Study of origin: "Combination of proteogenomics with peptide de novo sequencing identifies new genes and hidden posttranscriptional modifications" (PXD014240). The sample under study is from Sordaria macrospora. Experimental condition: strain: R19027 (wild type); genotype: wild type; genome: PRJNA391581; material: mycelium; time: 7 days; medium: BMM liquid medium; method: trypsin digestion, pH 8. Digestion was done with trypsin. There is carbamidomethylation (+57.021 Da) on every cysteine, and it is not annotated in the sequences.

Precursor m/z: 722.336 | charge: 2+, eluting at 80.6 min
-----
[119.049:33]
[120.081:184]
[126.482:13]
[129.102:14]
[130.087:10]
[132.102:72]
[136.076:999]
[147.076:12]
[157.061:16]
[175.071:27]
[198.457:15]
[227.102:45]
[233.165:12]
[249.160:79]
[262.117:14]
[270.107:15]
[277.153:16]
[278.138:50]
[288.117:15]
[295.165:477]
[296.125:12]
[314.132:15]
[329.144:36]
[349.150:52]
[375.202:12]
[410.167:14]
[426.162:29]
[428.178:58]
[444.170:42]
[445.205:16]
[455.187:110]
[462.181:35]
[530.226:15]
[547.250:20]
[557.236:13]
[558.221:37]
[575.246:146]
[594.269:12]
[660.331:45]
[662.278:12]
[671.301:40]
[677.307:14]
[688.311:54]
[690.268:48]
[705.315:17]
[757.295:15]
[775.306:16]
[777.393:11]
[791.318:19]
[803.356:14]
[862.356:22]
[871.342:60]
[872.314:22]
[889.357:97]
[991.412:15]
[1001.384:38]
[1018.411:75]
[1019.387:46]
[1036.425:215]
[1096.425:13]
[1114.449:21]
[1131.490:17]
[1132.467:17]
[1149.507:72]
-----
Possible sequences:
- SSATDPESNFIYL [confident, 99%]
Molecular formula: C64H94N14O24; Theoretical neutral mass: 1442.6565 Da; Intensity explained: 77%; Cleavages seen: 7 of 12; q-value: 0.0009; Protein: CS domain-containing protein (SMACR_02474, A0A8S8ZKS4); Location: 15-27; Organism: Sordaria macrospora; Neutral mass: 1442.657 Da; Specificity: one end was not made by the enzyme; Stretches of unproven order: A3-D5, P6-S8
Explained peaks: 120.081 = F immonium, 132.102 = y1, 136.076 = Y immonium, 147.076 = a2, 157.061 = b2-H2O, 175.071 = b2, 227.102 = internal-PE, 262.117 = internal-NF, 270.107 = internal-ATD-H2O, 277.153 = y2-H2O, 288.117 = internal-ATD, 295.165 = y2, 296.125 = internal-TDP-H2O, 314.132 = internal-TDP, 329.144 = b4-H2O, 349.150 = internal-SNF, 375.202 = internal-NFI, 428.178 = internal-PESN, 444.170 = b5-H2O, 462.181 = b5, 575.246 = internal-PESNF, 757.295 = b8-H2O, 775.306 = b8, 871.342 = b9-H2O, 872.314 = b9-NH3, 889.357 = b9, 1018.411 = b10-H2O, 1019.387 = b10-NH3, 1036.425 = b10, 1131.490 = b11-H2O, 1132.467 = b11-NH3, 1149.507 = b11